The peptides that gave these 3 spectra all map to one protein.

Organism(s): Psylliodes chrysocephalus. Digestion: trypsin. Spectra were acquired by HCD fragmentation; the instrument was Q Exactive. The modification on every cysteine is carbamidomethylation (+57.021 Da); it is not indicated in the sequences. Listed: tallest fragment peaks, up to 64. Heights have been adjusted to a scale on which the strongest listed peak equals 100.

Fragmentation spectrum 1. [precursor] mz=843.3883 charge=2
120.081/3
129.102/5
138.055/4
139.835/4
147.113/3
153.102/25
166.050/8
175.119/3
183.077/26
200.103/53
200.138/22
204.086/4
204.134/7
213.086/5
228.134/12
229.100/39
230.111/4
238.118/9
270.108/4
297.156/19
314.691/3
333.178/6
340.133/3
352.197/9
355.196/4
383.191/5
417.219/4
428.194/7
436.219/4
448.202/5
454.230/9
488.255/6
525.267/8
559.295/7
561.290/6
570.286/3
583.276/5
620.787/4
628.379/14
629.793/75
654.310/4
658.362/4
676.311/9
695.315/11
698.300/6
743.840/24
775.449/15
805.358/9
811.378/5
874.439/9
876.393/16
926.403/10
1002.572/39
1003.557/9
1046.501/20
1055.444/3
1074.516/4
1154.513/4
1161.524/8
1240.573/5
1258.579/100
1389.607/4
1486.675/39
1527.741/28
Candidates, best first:
1. AQPMPDGLAEDIDEGK (99%)
Marked peaks: 129.102 (y(1)-H2O), 147.113 (y(1)), 183.077 (b(2)-NH3), 200.103 (b(2)), 204.134 (y(2)), 213.086 (int(PD)), 229.100 (int(PM)), 270.108 (int(PDG)), 297.156 (b(3)), 333.178 (y(3)), 383.191 (int(PDGL)), 428.194 (b(4)), 448.202 (y(4)), 454.230 (int(PDGLA)), 561.290 (y(5)), 583.276 (int(PDGLAE)), 620.787 (y(12)-H2O^2+), 629.793 (y(12)^2+), 676.311 (y(6)), 695.315 (y(13)^2+), 743.840 (y(14)^2+), 805.358 (y(7)), 876.393 (y(8)), 1046.501 (y(10)), 1161.524 (y(11)), 1240.573 (y(12)-H2O), 1258.579 (y(12)), 1486.675 (y(14))

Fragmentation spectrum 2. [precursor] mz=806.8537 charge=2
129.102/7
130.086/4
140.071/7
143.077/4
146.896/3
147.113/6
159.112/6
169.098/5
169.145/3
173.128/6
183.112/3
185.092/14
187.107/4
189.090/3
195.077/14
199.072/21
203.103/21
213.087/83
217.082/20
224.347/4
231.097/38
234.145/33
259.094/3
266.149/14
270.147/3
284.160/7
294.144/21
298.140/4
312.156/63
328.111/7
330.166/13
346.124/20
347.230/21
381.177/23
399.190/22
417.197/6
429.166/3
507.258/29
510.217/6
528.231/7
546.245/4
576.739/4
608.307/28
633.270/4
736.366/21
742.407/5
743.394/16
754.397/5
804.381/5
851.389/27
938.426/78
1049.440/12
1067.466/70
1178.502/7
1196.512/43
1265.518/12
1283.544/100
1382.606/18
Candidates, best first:
1. ETVSEESDQTCLSK (99%)
Marked peaks: 129.102 (y(1)-H2O), 130.086 (y(1)-NH3), 147.113 (y(1)), 159.112 (int(VS-CO)), 169.098 (int(VS-H2O)), 187.107 (int(VS)), 199.072 (int(SE-H2O)), 203.103 (a(2)), 213.087 (b(2)-H2O), 217.082 (int(SE)), 231.097 (b(2)), 234.145 (y(2)), 259.094 (int(EE)), 312.156 (b(3)-H2O), 328.111 (int(SEE-H2O)), 330.166 (b(3)), 346.124 (int(SEE)), 347.230 (y(3)), 399.190 (b(4)-H2O), 417.197 (b(4)), 507.258 (y(4)), 528.231 (b(5)-H2O), 546.245 (b(5)), 608.307 (y(5)), 633.270 (y(11)-H2O^2+), 736.366 (y(6)), 851.389 (y(7)), 938.426 (y(8)), 1067.466 (y(9)), 1178.502 (y(10)-H2O), 1196.512 (y(10)), 1265.518 (y(11)-H2O), 1283.544 (y(11)), 1382.606 (y(12))

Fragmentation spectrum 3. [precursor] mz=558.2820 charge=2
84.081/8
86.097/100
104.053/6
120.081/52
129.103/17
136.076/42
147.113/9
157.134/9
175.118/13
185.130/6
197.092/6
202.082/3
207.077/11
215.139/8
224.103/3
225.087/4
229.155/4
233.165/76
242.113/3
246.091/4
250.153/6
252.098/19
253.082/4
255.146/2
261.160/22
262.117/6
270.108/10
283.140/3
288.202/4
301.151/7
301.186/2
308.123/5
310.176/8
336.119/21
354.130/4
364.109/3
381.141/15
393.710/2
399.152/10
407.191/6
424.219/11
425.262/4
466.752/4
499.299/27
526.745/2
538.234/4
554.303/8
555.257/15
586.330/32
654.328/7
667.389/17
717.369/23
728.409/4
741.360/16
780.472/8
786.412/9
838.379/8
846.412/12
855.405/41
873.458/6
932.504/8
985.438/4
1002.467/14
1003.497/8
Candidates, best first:
1. IFNSVMNYK (99%)
Marked peaks: 84.081 (imm K-NH3), 86.097 (imm L/I), 104.053 (imm M), 120.081 (imm F), 129.103 (y(1)-H2O), 136.076 (imm Y), 147.113 (y(1)), 202.082 (int(NS)), 233.165 (a(2)), 246.091 (int(MN)), 261.160 (b(2)), 262.117 (int(FN)), 283.140 (int(NSV-H2O)), 301.151 (int(NSV)), 310.176 (y(2)), 407.191 (y(3)-NH3), 424.219 (y(3)), 538.234 (y(4)-NH3), 555.257 (y(4)), 654.328 (y(5)), 741.360 (y(6)), 838.379 (y(7)-NH3), 855.405 (y(7)), 985.438 (y(8)-NH3), 1002.467 (y(8))

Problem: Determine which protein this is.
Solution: Tr-type G domain-containing protein (PSYICH_LOCUS7220, A0A9P0CXX5).

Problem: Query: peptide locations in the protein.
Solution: IFNSVMNYK (286-294), ETVSEESDQTCLSK (567-580), AQPMPDGLAEDIDEGK (592-607).

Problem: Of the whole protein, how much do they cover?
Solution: The peptides cover 39 of the 844 residues, i.e. 5%.